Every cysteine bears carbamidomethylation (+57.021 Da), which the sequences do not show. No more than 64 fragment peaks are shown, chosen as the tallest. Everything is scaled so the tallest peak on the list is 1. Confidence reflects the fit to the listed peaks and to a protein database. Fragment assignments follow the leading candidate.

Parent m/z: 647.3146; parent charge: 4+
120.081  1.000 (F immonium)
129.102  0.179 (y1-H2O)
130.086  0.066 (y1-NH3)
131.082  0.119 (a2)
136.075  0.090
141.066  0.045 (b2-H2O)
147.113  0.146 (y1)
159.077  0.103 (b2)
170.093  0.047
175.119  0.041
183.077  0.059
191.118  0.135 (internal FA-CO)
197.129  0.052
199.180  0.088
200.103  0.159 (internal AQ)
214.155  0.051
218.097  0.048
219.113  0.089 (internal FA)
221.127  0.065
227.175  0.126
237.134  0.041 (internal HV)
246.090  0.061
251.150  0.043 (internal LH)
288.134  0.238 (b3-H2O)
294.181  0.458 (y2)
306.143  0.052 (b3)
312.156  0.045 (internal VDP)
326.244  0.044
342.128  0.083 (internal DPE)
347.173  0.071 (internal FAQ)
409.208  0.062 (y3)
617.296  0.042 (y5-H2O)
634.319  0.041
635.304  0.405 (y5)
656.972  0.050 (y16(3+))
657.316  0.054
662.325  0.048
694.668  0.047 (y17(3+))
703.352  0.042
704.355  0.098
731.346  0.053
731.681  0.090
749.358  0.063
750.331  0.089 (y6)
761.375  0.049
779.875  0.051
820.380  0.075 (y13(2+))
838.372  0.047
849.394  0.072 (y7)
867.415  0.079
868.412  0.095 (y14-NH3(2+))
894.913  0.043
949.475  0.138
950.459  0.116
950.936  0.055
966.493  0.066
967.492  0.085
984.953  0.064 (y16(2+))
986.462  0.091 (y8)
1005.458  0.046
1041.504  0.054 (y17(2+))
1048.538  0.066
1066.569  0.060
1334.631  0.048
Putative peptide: GTFAQLSELHCDKLHVDPEN(+0.98)FK 99%
Modifications: deamidation on N20
Molecular formula: C114H172N30O37S
Theoretical neutral mass: 2585.2220 Da
Mass error: +2.8 ppm
Bonds covered: 12 of 21
Order not fixed by the main ion series: G1-T2, A4-Q5, S7-L9, H10-L14, P18-E19

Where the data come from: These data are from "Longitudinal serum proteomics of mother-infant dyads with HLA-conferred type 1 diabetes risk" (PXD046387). Derived from Homo sapiens. Serum diluted in 8 M urea, reduced (DTT), alkylated (IAA), trypsin digested, SepPak desalted; 500 ng on EASY-nLC 1200 with 40 cm C18 column, Q Exactive HF, data-dependent top-15 HCD. Conditions of this sample: material: cord blood serum; clinical group: HLA-conferred type 1 diabetes risk; time: birth. Proteins were subjected to digestion with trypsin. Run on Q Exactive HF, fragmented with HCD.